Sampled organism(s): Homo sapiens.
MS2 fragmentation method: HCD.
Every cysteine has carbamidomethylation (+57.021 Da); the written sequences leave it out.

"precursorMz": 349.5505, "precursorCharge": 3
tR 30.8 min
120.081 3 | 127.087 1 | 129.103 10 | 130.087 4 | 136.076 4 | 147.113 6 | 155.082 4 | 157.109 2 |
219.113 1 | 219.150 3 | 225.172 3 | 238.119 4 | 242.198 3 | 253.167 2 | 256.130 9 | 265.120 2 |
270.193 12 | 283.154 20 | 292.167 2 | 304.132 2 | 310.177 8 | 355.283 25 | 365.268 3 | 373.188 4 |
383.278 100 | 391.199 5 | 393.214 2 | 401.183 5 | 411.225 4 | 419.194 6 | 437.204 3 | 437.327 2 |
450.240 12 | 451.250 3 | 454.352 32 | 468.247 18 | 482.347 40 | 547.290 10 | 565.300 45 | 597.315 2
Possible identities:
  RLLVPGTYK | 99%
Mods: none; Formula: C49H83N13O12; Calculated mass: 1045.6284 Da; Precursor mass error: +1.2 ppm; Matched intensity: 91%; Cleavages seen: 7 of 8; Source protein: Carboxypeptidase D (CPD, O75976); Residues: 833-841; Order taken from the database: R1-L2
Labelled peaks: b2-NH3^2 = 127.087; y1-H2O = 129.103; y1-NH3 = 130.087; immonium Y = 136.076; y1 = 147.113; internal PG = 155.082; internal PGT-H2O = 238.119; a2 = 242.198; b2-NH3 = 253.167; internal PGT = 256.130; internal TY = 265.120; b2 = 270.193; y5^2 = 283.154; y2-H2O = 292.167; y2 = 310.177; a3 = 355.283; b3-H2O = 365.268; b3 = 383.278; y3-H2O = 393.214; y3 = 411.225; internal PGTY = 419.194; y4-H2O = 450.240; a4 = 454.352; y4 = 468.247; b4 = 482.347; y5-H2O = 547.290; y5 = 565.300